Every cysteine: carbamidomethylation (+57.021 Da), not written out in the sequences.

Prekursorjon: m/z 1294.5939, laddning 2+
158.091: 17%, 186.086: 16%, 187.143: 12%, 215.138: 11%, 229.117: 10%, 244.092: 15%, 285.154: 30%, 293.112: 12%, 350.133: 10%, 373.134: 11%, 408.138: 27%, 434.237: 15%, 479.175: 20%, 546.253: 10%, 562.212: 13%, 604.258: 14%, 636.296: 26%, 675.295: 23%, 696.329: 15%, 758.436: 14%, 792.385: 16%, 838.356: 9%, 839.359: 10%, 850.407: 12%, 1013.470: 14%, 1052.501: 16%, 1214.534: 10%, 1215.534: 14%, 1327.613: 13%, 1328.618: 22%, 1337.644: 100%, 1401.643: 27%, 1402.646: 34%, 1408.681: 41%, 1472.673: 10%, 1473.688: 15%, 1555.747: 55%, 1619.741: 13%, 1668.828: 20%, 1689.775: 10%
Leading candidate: TIYEDAYIFAPNLYAM[+15.9949]GLM[+31.9898]TSR 35%
Measured neutral mass: 2587.173 Da
Ion assignments:
| m/z | ion |
|---|---|
| 158.091 | y1-NH3+ |
| 187.143 | a2+ |
| 215.138 | b2+ |
| 604.258 | b5-H2O+ |
| 675.295 | b6-H2O+ |
| 696.329 | y6+ |
| 838.356 | b7-H2O+ |
| 850.407 | y8-CH4SO+ |
| 1013.470 | y9-CH4SO+ |
| 1337.644 | y12-CH4SO+ |
| 1401.643 | y12+ |
| 1402.646 | y12+ 13C |
| 1408.681 | y13-CH4SO+ |
| 1472.673 | y13+ |
| 1473.688 | y13+ 13C |
| 1555.747 | y14-CH4SO+ |
| 1619.741 | y14+ |
| 1668.828 | y15-CH4SO+ |

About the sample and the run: The biological source of the sample is Flavobacterium johnsoniae UW101. Recorded for this sample: strain: UW101; material: soluble fraction; extract: SDS-PAGE gel bands, trypsin digest. The sample was digested using trypsin. Mass spectrometer: Orbitrap Fusion Lumos.